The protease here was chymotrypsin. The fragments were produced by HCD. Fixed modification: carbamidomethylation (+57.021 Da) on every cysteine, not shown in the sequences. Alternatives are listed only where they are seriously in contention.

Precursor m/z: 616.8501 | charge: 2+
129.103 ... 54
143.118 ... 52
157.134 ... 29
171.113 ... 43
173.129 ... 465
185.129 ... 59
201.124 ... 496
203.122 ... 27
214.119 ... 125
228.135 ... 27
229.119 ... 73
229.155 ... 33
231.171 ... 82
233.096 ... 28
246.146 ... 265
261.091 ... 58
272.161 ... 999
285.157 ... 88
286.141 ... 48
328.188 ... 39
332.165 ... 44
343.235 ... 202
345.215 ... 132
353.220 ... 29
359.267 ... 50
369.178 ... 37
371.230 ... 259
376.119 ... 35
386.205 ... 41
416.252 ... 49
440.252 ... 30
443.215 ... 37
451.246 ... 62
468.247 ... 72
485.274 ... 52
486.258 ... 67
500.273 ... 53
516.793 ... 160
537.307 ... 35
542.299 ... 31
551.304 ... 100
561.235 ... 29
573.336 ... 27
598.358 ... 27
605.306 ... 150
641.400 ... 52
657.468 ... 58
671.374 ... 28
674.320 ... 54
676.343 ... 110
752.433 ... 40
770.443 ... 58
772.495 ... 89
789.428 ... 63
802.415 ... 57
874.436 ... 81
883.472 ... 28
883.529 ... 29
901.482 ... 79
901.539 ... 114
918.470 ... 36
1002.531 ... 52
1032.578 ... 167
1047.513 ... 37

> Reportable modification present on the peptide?
Yes, record deamidation on N5.

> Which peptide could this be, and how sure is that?
SLMEN(+0.98)GKIKVL
Estimated probability: 0.99

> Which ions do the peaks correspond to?
231.171 -> y(2) +VL | 359.267 -> y(3) +K | 657.468 -> y(6) +GKI | 772.495 -> y(7) +N(+0.98) | 901.539 -> y(8) +E | 1032.578 -> y(9) +M | 516.793 -> y(9)^2 | 573.336 -> y(10)^2 +L | 201.124 -> b(2) +SL | 332.165 -> b(3) +M | 874.436 -> b(8) | 1002.531 -> b(9) +K | 551.304 -> b(10)^2 +V | 883.529 -> y(8)-18 | 542.299 -> b(10)-18^2 | 173.129 -> a(2) | 376.119 -> MEN(+0.98) internal

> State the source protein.
Apolipoprotein D (APOD, P05090), residues 67 to 77.